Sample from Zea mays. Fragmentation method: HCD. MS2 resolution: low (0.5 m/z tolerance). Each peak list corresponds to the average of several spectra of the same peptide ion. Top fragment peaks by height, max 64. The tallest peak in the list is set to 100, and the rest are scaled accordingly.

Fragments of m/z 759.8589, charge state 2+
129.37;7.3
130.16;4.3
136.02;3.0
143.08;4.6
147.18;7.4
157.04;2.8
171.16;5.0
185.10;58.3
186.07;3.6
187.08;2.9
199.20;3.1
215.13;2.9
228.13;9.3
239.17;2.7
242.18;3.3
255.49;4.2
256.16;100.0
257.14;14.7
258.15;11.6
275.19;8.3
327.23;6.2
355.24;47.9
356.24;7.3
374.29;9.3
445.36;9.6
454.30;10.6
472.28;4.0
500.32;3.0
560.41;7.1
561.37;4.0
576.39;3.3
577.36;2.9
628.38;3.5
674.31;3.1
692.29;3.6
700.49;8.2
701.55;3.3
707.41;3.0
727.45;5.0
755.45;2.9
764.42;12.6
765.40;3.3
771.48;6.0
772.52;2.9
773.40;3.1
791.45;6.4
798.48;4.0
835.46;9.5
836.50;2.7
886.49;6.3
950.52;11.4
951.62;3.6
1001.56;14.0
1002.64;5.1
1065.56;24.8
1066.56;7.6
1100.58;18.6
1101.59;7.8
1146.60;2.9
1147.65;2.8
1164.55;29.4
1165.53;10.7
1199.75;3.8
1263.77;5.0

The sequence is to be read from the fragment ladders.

The precursor m/z of 759.8589 at charge 2+ translates to a neutral mass of 1517.703 Da.

From the C-terminus, the y series, with water plus one proton (19.018) as its origin:
y1 147.18: +128.16 = K/Q
y2 275.19: +128.01 = K/Q
y3 374.29: +99.10 = V
y4 445.36: +71.07 = A
y5 560.41: +115.05 = D
y6 707.41: +147.00 = perhaps F, or M(+15.99)
y7 764.42: +57.01 = G
y8 835.46: +71.04 = A
y9 950.52: +115.06 = D
y10 1065.56: +115.04 = D
y11 1164.55: +98.99 = V
y12 1263.77: +99.22 = V
What remains between the final y ion and the whole peptide (MH+)? 254.94 = a gap that could be R + V

With a proton (1.007) as the starting point, the b ladder from the N-terminus reads:
b2 185.10: +184.09 = a gap that could be A + L/I, or P + S
b3 256.16: +71.06 = A
b4 355.24: +99.08 = V
b5 454.30: +99.06 = V
b 755.45: +301.15 = a gap that could be D + W

The steps fix (184.09 Da)AVVDDAG(147.00 Da)DAV(K/Q)(K/Q), where a mass stands for residues that they leave open.

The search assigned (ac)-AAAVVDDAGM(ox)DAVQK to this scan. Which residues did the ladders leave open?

Gap 184.09 -> (ac)-AA (184.085)
Gap 147.00 -> M(ox) (147.035)
Its calculated mass is 1517.703 Da, and the precursor gives 1517.703.

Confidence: confident
Ion assignments: 147.18 (y1), 275.19 (y2), 374.29 (y3), 445.36 (y4), 560.41 (y5), 707.41 (y6), 764.42 (y7), 835.46 (y8), 950.52 (y9), 1065.56 (y10), 1164.55 (y11), 1263.77 (y12), 185.10 (b2), 256.16 (b3), 355.24 (b4), 454.30 (b5), 755.45 (b8), 1146.60 (y11-H2O), 239.17 (b3-NH3), 228.13 (a3), 327.23 (a4), 727.45 (a8), 765.40 (y7 isotope), 836.50 (y8 isotope), 951.62 (y9 isotope), 1066.56 (y10 isotope), 1165.53 (y11 isotope)